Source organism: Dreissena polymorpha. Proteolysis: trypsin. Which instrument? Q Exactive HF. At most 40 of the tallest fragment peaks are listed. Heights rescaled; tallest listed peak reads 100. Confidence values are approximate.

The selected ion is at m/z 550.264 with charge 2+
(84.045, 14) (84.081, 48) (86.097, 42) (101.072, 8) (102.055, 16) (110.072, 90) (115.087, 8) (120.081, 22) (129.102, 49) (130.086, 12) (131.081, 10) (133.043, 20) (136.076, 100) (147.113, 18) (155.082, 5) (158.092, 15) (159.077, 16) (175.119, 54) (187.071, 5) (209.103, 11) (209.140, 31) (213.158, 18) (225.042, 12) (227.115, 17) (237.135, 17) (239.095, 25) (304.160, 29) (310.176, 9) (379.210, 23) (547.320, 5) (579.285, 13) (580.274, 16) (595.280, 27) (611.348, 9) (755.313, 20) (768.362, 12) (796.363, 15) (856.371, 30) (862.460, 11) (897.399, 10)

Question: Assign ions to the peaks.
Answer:
y1 +R	175.119
y2 +E	304.160
y4 +FE	580.274
b6	796.363
y1-17	158.092
b2-17	227.115
a6	768.362
E-18 immonium	84.045
E immonium	102.055
F immonium	120.081

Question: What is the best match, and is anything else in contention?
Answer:
#1 SRFEFEER [99%]

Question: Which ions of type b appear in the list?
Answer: b6.